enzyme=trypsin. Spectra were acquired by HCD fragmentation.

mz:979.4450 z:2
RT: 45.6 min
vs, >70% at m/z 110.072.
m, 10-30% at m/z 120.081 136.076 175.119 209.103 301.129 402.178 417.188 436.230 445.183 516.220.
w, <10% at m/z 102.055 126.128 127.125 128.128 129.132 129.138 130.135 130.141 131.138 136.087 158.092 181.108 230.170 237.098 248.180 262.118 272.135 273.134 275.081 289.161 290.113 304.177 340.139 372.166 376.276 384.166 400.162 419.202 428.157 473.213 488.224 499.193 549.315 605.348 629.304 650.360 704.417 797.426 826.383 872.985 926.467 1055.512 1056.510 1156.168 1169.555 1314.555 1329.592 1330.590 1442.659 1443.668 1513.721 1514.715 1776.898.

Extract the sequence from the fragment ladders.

The precursor at m/z 979.4450, charge 2+, has a neutral mass of 1956.875 Da.

y series from the C-terminal end, starting value H2O + H+ (19.018):
y1 175.119: +156.101 = R
y2 289.161: +114.042 = N
y3 436.230: +147.069 = F
y4 549.315: +113.085 = L/I
y5 650.360: +101.045 = T
y6 797.426: +147.066 = F
y7 926.467: +129.041 = E
y8 1055.512: +129.045 = E
y9 1169.555: +114.043 = N
y10 1329.592: +160.037 = C(+57.02)
y11 1442.659: +113.067 = L/I
From the last y ion to the whole peptide (MH+): 515.22 = unidentified residues

b series from the N-terminal end, starting value H+ (1.007):
b 445.183: +444.176 = unidentified residues
b 516.220: +71.037 = A
b 629.304: +113.084 = L/I

So far the sequence reads {444.176}ALC[+57.0215]NEEFTLFNR, with masses in place of the unread parts. L = Leu or Ile.

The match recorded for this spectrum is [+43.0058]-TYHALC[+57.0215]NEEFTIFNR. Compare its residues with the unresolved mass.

[+43.0058]-TYH accounts for the 444.176 gap (calc. 444.176).
Peptide mass: 1956.879 Da (calculated).

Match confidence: very high
Annotated peaks: {"102.055": "E immonium", "110.072": "H immonium", "120.081": "F immonium", "136.076": "Y immonium", "158.092": "y1-NH3", "175.119": "y1", "181.108": "HA-CO internal", "209.103": "HA internal", "262.118": "FN internal", "272.135": "y2-NH3", "273.134": "YH-CO internal", "275.081": "C[+57.0215]N internal", "289.161": "y2", "290.113": "b2-H2O", "301.129": "YH internal", "372.166": "YHA internal", "417.188": "a3", "419.202": "y3-NH3", "436.230": "y3", "445.183": "b3", "488.224": "a4", "516.220": "b4", "549.315": "y4", "629.304": "b5", "650.360": "y5", "797.426": "y6", "926.467": "y7", "1055.512": "y8", "1056.510": "y8 M+1", "1169.555": "y9", "1329.592": "y10", "1330.590": "y10 M+1", "1442.659": "y11", "1513.721": "y12", "1514.715": "y12 M+1"}